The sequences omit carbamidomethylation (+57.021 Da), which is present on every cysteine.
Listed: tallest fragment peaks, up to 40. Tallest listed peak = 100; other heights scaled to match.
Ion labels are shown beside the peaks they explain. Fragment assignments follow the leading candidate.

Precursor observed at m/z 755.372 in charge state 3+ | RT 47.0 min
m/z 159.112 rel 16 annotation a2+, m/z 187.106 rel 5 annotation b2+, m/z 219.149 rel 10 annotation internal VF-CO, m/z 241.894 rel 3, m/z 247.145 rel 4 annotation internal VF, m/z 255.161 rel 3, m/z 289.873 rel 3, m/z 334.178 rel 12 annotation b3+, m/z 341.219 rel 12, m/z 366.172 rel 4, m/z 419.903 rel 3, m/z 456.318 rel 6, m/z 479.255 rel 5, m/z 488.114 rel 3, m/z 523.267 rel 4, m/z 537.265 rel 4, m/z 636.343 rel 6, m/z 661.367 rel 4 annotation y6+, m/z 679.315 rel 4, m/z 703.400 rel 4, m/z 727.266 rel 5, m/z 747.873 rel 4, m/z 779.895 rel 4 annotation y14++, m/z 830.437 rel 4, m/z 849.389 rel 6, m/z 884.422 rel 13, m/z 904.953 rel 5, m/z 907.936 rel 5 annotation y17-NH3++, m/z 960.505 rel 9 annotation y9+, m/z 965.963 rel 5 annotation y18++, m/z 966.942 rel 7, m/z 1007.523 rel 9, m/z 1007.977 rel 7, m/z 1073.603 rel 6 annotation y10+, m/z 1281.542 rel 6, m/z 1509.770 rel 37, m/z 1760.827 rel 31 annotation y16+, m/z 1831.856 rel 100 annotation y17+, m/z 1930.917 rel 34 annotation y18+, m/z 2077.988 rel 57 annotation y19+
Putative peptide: SVFVASDSNHM(+15.99)IGELNTALSR
Confidence in the match: fairly confident, 90%
Modifications: oxidation on M11; Elemental formula: C95H154N28O34S; Theoretical neutral mass: 2263.0903 Da; Intensity explained: 65%; Cleavages seen: 8 of 20; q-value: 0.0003; Precursor neutral mass: 2263.094 Da; Order not shown by the fragments: S1-V2, S6-D7, S8-M11, G13-L15, N16-R21

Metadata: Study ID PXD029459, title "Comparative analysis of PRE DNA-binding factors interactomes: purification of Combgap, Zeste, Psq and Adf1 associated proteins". The sample material stems from Drosophila melanogaster. Experimental condition: strain: S2 cells; material: nuclear extract; extract: immunoprecipitation eluate. Cleaved with trypsin. The instrument used was Orbitrap Fusion Lumos.